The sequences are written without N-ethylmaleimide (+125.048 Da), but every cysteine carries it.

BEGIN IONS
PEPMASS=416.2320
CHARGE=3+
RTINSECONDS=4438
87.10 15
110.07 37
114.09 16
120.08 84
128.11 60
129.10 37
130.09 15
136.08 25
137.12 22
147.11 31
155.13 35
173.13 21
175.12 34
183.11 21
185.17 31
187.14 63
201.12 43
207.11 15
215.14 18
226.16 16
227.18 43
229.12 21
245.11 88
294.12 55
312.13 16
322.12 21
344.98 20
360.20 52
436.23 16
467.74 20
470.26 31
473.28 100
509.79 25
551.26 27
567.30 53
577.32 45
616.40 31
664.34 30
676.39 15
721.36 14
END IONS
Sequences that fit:
1. LDLNAHIPKPE (very high, 99%)
Precursor mass error: +1.9 ppm
Bond coverage: 5 of 10
Precursor neutral mass: 1245.674 Da
Cleavage: one end was not made by the enzyme
Residues the ladder does not order: L3-H6, P8-K9, P10-E11
Marked peaks:
245.11 y_2
470.26 y_4
509.79 y_9^2
567.30 y_10^2
229.12 b_2
664.34 b_6
201.12 a_2
436.23 int. LNAH
110.07 imm(H)

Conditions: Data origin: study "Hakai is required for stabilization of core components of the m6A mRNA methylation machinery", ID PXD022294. Organism: Drosophila melanogaster. The study asks how the E3 ubiquitin ligase Hakai contributes to the m6A mRNA methyltransferase complex in Drosophila S2R+ cells. Proteome analyses compared Hakai-depleted cells with lacZ dsRNA control cells using SILAC forward and reverse label swaps, and label-free proteomes were acquired for control knockdowns. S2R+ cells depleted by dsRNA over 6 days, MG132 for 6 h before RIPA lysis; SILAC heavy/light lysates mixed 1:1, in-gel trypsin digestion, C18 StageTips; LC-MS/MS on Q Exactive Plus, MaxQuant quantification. Protease used: trypsin. Fragment spectra were generated by HCD and measured on Q Exactive Plus.